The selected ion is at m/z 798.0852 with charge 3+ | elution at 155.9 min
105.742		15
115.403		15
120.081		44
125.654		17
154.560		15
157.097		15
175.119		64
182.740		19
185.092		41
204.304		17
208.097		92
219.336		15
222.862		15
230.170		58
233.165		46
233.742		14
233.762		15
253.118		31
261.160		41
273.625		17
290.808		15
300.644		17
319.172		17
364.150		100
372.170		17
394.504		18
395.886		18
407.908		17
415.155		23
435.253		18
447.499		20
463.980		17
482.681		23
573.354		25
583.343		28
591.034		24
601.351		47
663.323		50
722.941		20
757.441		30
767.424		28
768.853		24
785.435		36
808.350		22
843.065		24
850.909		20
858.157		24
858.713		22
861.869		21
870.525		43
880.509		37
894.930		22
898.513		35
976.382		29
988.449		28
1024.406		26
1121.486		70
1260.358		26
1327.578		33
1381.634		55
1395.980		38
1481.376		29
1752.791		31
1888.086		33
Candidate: ENK(+229.16)PSIIFIDEVDALC(+57.02)GSR
Match confidence: 90%
Chemical formula: C101[13C]4H171N26[15N]O34S | Monoisotopic mass: 2391.2307 Da | Share of listed intensity explained: 36% | Protein's organism: Mytilus galloprovincialis | Observed mass: 2391.234 Da | Stretches of unproven order: E1-K3, P4-S5, F8-I9, D10-D13, A14-C16, G17-S18
Assignments:
1121.486 y10
175.119 y1
230.170 tag ion
1381.634 y12
663.323 y6
601.351 b3
120.081 F immonium
870.525 a6
880.509 b6-H2O
785.435 b5
898.513 b6
757.441 a5
583.343 b3-H2O
767.424 b5-H2O
988.449 y9-H2O
573.354 a3
319.172 y3

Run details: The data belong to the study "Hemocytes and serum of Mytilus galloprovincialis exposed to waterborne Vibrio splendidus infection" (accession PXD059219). The sample comes from Mytilus galloprovincialis. Digestion was done with trypsin. Analysis was carried out on LTQ Orbitrap Elite.